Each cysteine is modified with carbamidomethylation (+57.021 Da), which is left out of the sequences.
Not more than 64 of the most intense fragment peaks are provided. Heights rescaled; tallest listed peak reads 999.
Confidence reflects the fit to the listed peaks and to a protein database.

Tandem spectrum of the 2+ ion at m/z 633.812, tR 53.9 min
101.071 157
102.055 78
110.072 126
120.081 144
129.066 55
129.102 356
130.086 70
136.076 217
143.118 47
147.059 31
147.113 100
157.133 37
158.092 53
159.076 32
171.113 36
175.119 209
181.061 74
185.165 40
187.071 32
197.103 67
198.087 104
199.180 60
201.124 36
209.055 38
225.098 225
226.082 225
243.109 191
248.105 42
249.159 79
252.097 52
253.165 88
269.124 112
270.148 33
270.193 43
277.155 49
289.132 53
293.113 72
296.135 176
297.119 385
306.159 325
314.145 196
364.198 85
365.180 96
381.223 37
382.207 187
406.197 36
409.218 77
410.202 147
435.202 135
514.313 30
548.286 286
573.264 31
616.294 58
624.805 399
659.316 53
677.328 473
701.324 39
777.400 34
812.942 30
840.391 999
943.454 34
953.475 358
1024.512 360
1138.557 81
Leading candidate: QNALYEIEMR
Conf.: 0.99
Alternative assignments: none
PTMs: none; Backbone bonds with an ion: 9 of 9; Protein: Cilia- and flagella- associated protein 210 (CFAP210, Q0VFZ6); Location: 246-255; Organism: Homo sapiens; Precursor neutral mass: 1265.609 Da; Residues whose order the peaks leave open: none
Matched peaks: y1 (175.119), y2 (306.159), y3 (435.202), y4 (548.286), y5 (677.328), y6 (840.391), y7 (953.475), y8 (1024.512), y9 (1138.557), b2 (243.109), b3 (314.145), y1-NH3 (158.092), y2-NH3 (289.132), y5-H2O (659.316), b2-H2O (225.098), b2-NH3 (226.082), b3-H2O (296.135), b3-NH3 (297.119), b4-H2O (409.218), b4-NH3 (410.202), b5-NH3 (573.264), b6-H2O (701.324), b8-H2O (943.454), a1 (101.071), prec-H2O^2+ (624.805), int LY-CO (249.159), int LY (277.155), int YE (293.113), int LYE (406.197), imm. E (102.055), imm. Y (136.076)

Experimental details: Material from Homo sapiens was analysed. Recorded for this sample: material: ejaculated spermatozoa. Proteins were cut into peptides with trypsin. The fragmentation method was HCD.